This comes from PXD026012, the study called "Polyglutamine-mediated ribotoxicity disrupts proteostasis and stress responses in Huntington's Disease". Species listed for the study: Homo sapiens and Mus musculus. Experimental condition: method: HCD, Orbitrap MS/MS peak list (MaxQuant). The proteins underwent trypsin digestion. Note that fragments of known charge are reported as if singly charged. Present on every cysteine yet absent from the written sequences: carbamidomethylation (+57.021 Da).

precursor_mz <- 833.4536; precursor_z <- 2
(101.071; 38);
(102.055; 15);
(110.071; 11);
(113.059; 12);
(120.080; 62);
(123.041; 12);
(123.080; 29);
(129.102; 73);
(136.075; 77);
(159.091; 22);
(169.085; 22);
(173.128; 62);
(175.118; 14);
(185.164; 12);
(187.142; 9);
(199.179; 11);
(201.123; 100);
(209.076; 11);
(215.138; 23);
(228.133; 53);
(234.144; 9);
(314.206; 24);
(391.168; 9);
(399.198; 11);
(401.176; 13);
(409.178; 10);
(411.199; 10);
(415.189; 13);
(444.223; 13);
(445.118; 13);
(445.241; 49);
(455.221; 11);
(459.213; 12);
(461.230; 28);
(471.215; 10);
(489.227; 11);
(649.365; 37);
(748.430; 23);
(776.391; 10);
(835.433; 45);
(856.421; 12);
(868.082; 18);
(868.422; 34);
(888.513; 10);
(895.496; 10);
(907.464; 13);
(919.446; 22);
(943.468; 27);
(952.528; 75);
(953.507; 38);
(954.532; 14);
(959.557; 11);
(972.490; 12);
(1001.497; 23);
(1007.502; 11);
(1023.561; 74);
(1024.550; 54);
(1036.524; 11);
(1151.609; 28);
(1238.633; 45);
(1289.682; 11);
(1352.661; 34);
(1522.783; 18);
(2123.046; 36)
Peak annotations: imm(Q) at 101.071; imm(F) at 120.080; a2 at 173.128; y1 at 175.118; b2 at 201.123; b3 at 314.206; NSQA internal at 401.176; y5 at 649.365; y6 at 748.430; y7 at 895.496; y8 at 952.528; y9-64 at 959.557; y9 at 1023.561; y10 at 1151.609; y11 at 1238.633
Proposed sequence: SLINSQAGFVTM[Oxidation]ILR (prob. 99%)
Modifications: oxidation on M12
Formula: C73H124N20O22S
Precursor mass error: +0.4 ppm
Intensity explained: 37%
Bonds covered: 10 of 14
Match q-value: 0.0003
Protein: Nucleolar RNA helicase 2 (Ddx21, Q9JIK5)
Organism: Mus musculus